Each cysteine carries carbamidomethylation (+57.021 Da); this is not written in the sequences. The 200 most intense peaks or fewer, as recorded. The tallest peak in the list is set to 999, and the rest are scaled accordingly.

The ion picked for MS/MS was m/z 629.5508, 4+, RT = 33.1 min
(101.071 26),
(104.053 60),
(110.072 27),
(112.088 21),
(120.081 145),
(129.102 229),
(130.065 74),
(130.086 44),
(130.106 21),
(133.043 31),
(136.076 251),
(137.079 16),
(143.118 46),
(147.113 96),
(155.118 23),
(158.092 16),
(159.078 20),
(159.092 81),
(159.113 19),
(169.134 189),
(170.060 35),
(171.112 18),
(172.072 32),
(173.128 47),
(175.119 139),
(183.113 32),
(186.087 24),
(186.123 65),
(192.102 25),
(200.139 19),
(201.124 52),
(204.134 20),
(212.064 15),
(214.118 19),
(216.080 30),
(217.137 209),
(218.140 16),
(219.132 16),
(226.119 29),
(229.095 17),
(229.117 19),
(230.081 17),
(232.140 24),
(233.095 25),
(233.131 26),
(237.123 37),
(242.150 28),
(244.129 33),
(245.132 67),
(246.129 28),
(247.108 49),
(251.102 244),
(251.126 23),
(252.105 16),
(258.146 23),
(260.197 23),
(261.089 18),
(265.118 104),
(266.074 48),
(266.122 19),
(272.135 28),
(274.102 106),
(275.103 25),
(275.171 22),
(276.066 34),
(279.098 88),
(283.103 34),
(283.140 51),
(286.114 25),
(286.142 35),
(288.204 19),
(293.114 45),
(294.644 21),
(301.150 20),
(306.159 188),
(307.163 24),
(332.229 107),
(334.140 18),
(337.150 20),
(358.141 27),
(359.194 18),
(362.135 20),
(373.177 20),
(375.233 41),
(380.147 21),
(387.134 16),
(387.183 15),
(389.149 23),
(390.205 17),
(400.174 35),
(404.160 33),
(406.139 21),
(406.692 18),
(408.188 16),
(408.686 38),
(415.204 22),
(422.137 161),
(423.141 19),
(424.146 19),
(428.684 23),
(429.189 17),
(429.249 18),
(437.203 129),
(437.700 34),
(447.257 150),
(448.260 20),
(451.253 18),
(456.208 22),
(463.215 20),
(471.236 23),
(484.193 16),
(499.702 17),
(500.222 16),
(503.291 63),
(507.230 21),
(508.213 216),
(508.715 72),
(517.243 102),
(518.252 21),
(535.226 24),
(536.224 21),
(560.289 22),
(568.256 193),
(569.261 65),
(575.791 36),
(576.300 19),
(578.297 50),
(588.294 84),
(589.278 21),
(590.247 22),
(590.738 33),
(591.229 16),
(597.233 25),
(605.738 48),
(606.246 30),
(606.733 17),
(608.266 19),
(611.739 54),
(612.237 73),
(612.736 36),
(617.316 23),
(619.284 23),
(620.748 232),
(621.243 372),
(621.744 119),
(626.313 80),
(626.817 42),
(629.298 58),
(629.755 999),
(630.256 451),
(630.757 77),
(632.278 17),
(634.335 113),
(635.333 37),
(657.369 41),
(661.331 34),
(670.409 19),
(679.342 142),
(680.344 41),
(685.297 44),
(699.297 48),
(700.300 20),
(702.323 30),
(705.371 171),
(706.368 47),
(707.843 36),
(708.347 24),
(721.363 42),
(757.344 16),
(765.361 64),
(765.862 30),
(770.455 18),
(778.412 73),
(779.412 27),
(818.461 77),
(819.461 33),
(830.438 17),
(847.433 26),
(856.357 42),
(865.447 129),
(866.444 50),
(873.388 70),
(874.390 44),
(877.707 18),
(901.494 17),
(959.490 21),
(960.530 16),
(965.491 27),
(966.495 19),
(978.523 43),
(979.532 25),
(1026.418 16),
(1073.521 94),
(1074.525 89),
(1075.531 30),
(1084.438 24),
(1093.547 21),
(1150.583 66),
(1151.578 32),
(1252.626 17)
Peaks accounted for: imm(M) 104.053, y1-H2O+ 129.102, y1-NH3+ 130.086, y1-H2O+ isotope 130.106, imm(C(cam)) 133.043, imm(Y) 136.076, imm(Y) isotope 137.079, y1+ 147.113, b2-H2O+ 226.119, b2+ 244.129, internal TGD 274.102, internal TGD isotope 275.103, internal NNG 286.114, internal GLD 286.142, b5++ 294.644, internal N(deam)GK 301.150, y3+ 332.229, internal DYT-H2O 362.135, internal DYT 380.147, b3-NH3+ 387.134, internal DCL 389.149, b7-NH3++ 400.174, b3+ 404.160, b7++ 408.686, b8-NH3++ 428.684, b8-NH3++ isotope 429.189, y4-H2O+ 429.249, b8++ 437.203, y4+ 447.257, y4+ isotope 448.260, b4-NH3+ 500.222, b4+ 517.243, y11++ 575.791, y5+ 578.297, y12-H2O++ 617.316, y12++ 626.313, y12++ isotope 626.817, y6-H2O+ 661.331, y6+ 679.342, y6+ isotope 680.344, b6-NH3+ 685.297, b6+ 702.323, y13++ 707.843, y13++ isotope 708.347, y14++ 765.361, y14++ isotope 765.862, y7+ 778.412, y7+ isotope 779.412, y8-H2O+ 847.433, b8-NH3+ 856.357, y8+ 865.447, y8+ isotope 866.444, b8+ 873.388, b8+ isotope 874.390, y9-H2O+ 960.530, y9+ 978.523, y9+ isotope 979.532, y10+ 1093.547, y11+ 1150.583, y11+ isotope 1151.578
Candidate sequences:
#1 KDCLANNGLDYTGDLSVTMN(deam)GKK | 99%
PTMs: deamidation on N20
Chemical formula: C104H171N29O39S2
Calculated mass: 2514.1730 Da
Precursor mass error: +0.4 ppm
Matched intensity: 28%
Backbone bonds with an ion: 20 of 22
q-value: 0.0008
Stretches of unproven order: K1-D2, G21-K22

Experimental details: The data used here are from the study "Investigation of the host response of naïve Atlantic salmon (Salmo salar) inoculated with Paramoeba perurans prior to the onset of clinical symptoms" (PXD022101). The sample was prepared from Salmo salar. The sample: material: blood serum. Protease for the digest: trypsin. The mass spectrometer used was Q Exactive, with HCD as the fragmentation method.